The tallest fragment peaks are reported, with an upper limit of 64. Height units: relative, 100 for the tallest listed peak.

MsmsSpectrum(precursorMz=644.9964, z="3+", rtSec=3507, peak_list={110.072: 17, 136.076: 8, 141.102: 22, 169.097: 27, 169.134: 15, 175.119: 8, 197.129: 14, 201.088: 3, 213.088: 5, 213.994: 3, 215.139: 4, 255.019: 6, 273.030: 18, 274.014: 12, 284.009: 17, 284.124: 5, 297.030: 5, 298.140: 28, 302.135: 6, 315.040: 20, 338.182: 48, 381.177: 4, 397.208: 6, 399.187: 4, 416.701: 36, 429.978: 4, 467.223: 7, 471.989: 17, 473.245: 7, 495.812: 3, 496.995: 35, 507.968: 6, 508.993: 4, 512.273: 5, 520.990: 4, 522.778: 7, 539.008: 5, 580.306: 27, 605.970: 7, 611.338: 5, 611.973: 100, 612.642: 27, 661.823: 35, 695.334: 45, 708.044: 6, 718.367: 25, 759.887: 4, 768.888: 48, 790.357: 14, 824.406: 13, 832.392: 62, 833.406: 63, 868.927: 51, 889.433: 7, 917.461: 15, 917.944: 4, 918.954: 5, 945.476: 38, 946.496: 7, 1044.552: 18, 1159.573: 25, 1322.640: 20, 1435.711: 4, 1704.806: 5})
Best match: VPAETLYDVLHDIEYR
How sure: 99%
PTMs: none
Molecular formula: C88H133N21O28
Calculated mass: 1931.9629 Da
Precursor error: +2.3 ppm
Bond coverage: 15 of 15
Protein's organism: Homo sapiens
Neutral mass: 1931.967 Da
Order not fixed by the main ion series: none
Matched peaks: H immonium = 110.072; Y immonium = 136.076; PA-CO internal = 141.102; PA internal = 169.097; a2 = 169.134; y1 = 175.119; b2 = 197.129; AE internal = 201.088; TL internal = 215.139; AET-H2O internal = 284.124; PAE internal = 298.140; AET internal = 302.135; y2 = 338.182; b4 = 397.208; PAET internal = 399.187; y6²⁺ = 416.701; y3 = 467.223; y7²⁺ = 473.245; PAETL internal = 512.273; y8²⁺ = 522.778; y4 = 580.306; b6 = 611.338; y15³⁺ = 611.973; y10²⁺ = 661.823; y5 = 695.334; y11²⁺ = 718.367; y12-H2O²⁺ = 759.887; y12²⁺ = 768.888; y13-H2O²⁺ = 824.406; y6 = 832.392; y13²⁺ = 833.406; y14²⁺ = 868.927; b8 = 889.433; y15²⁺ = 917.461; y7 = 945.476; y8 = 1044.552; y9 = 1159.573; y10 = 1322.640; y11 = 1435.711

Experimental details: Sample organism: Homo sapiens. Method used for fragmentation: HCD.